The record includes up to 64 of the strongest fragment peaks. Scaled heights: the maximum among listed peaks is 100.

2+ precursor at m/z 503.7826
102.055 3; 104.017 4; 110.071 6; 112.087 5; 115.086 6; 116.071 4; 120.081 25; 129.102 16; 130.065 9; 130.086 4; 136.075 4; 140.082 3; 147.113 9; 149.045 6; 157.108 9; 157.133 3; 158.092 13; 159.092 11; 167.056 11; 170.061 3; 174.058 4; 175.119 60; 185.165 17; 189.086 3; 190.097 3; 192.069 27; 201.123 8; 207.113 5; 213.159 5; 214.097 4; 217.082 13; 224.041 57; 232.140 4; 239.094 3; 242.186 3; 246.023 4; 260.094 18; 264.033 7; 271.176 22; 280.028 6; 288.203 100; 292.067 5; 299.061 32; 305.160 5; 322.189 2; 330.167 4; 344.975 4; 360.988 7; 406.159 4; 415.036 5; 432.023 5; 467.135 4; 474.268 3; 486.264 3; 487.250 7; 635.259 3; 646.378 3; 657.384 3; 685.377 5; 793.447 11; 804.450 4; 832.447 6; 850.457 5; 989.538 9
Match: RQLTWFR 0.90
Molecular formula: C47H71N15O10
Precursor mass error: -0.2 ppm
Backbone bonds with an ion: 4 of 6
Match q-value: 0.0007
Taxon: Bacillus subtilis
Measured neutral mass: 1005.551 Da
Matched peaks: {"Imm-R-NH3": 112.09, "Imm-F": 120.08, "y1-H2O": 157.11, "y1-NH3": 158.09, "Imm-W": 159.09, "y1": 175.12, "y4^2": 305.16, "y2": 322.19, "a5": 657.38, "b5": 685.38, "a6": 804.45, "b6": 832.45, "y6": 850.46}

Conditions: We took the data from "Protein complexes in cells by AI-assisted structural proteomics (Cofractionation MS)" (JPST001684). The analysed material came from Bacillus subtilis subsp. subtilis str. 168. Protein digestion was performed with trypsin. The instrument was Q Exactive.